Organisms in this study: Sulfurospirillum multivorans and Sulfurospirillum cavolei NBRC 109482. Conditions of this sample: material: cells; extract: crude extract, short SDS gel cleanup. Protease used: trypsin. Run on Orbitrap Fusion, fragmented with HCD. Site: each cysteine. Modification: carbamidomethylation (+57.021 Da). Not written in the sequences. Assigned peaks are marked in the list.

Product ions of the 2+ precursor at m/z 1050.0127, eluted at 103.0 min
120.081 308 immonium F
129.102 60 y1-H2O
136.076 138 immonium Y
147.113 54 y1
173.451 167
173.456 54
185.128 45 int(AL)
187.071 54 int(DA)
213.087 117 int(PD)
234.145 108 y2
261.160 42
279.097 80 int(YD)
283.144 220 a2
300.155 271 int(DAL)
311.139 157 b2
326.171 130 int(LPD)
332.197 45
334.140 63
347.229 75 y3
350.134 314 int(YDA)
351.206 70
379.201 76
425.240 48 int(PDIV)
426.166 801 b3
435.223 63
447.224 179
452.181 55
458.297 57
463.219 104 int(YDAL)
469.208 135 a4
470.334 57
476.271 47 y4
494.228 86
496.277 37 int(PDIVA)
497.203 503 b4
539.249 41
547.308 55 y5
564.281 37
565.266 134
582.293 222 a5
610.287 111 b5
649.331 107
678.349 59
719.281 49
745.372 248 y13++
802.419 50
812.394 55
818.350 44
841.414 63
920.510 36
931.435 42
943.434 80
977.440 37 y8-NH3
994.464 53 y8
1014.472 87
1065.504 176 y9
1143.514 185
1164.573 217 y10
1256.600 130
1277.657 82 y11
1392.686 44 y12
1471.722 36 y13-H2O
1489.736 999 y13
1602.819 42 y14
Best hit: FYDALPDIVAHYM(ox)AEISK
Match probability: 55%
Other possibilities: FYDALPDIVAH(ox)YMAEISK, 40%
Protein's organism: Sulfurospirillum multivorans
Neutral mass: 2098.011 Da